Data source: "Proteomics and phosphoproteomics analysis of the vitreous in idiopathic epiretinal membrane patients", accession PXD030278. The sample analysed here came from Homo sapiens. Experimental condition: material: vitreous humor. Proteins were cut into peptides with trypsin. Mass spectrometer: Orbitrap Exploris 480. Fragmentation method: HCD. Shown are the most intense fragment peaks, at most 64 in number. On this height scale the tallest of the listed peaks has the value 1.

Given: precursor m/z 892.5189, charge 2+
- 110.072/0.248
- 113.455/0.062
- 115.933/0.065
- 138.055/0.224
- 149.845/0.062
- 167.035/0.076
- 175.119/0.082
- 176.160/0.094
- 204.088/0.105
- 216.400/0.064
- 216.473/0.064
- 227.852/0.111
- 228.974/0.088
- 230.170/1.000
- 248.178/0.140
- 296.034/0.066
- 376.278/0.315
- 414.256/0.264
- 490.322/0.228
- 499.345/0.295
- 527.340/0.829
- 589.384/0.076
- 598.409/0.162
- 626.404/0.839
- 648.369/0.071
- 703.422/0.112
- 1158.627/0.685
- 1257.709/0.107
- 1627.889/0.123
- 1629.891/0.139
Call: [TMT6plex]-PSLVPASAENVNK[TMT6plex]
Match probability: 0.99
Chemical formula: C73[13C]8H136N18[15N]2O24
Mass error: -0.7 ppm
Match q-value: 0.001
Protein match: Inter-alpha-trypsin inhibitor heavy chain H4 (ITIH4, Q14624)
Neutral mass: 1783.023 Da
Assigned peaks:
- 110.072/0.248 ?
- 113.455/0.062 ?
- 115.933/0.065 ?
- 138.055/0.224 ?
- 149.845/0.062 ?
- 167.035/0.076 ?
- 175.119/0.082 ?
- 176.160/0.094 ?
- 204.088/0.105 ?
- 216.400/0.064 ?
- 216.473/0.064 ?
- 227.852/0.111 ?
- 228.974/0.088 ?
- 230.170/1.000 whole tag
- 248.178/0.140 ?
- 296.034/0.066 ?
- 376.278/0.315 y1
- 414.256/0.264 b2
- 490.322/0.228 y2
- 499.345/0.295 a3
- 527.340/0.829 b3
- 589.384/0.076 y3
- 598.409/0.162 ?
- 626.404/0.839 b4
- 648.369/0.071 ?
- 703.422/0.112 y4
- 1158.627/0.685 y9
- 1257.709/0.107 y10
- 1627.889/0.123 ?
- 1629.891/0.139 ?